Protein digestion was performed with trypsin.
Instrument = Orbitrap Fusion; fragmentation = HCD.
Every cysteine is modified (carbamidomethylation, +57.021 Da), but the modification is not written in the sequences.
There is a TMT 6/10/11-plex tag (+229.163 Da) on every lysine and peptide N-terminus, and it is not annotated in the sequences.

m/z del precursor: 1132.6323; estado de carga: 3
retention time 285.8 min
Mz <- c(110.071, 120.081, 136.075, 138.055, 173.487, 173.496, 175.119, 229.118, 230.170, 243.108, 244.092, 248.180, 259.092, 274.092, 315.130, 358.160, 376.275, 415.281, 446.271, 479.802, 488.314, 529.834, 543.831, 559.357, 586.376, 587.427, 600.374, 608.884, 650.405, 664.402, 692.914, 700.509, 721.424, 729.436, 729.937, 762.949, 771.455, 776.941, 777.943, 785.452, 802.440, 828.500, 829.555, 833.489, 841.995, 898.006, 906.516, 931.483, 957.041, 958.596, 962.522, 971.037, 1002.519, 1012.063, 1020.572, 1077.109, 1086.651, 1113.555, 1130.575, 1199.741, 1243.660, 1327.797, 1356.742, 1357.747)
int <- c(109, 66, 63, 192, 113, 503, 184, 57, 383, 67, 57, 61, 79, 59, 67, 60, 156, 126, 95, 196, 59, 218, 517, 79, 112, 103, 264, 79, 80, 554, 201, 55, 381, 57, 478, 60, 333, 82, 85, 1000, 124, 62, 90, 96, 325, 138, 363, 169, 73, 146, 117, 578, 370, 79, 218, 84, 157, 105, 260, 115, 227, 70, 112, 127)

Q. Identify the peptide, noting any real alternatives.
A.
- KLEEQLQGGQIEEVILQAENELSLAR: 99%

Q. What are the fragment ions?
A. 175.119 is y1; 446.271 is y4; 559.357 is y5; 802.440 is y7; 931.483 is y8; 1002.519 is y9; 1130.575 is y10; 1243.660 is y11; 1356.742 is y12; 587.427 is b1; 700.509 is b2; 829.555 is b3; 415.281 is b3 2+; 958.596 is b4; 479.802 is b4 2+; 1086.651 is b5; 543.831 is b5 2+; 1199.741 is b6; 600.374 is b6 2+; 1327.797 is b7; 664.402 is b7 2+; 692.914 is b8 2+; 721.424 is b9 2+; 785.452 is b10 2+; 841.995 is b11 2+; 906.516 is b12 2+; 971.037 is b13 2+; 1020.572 is b14 2+; 1077.109 is b15 2+; 1113.555 is y10-NH3; 776.941 is b10-NH3 2+; 833.489 is b11-NH3 2+; 898.006 is b12-NH3 2+; 962.522 is b13-NH3 2+; 1012.063 is b14-NH3 2+; 229.118 is internal EV; 243.108 is internal QGG; 244.092 is internal EN; 259.092 is internal EE; 315.130 is internal AEN; 358.160 is internal EEV; 230.170 is cleaved tag; 1357.747 is y12 iso1

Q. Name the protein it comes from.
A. NADH dehydrogenase [ubiquinone] 1 alpha subcomplex subunit 5 (A0A8D0XSP9), residues 70 to 95 (other genes whose proteins hold it: 2).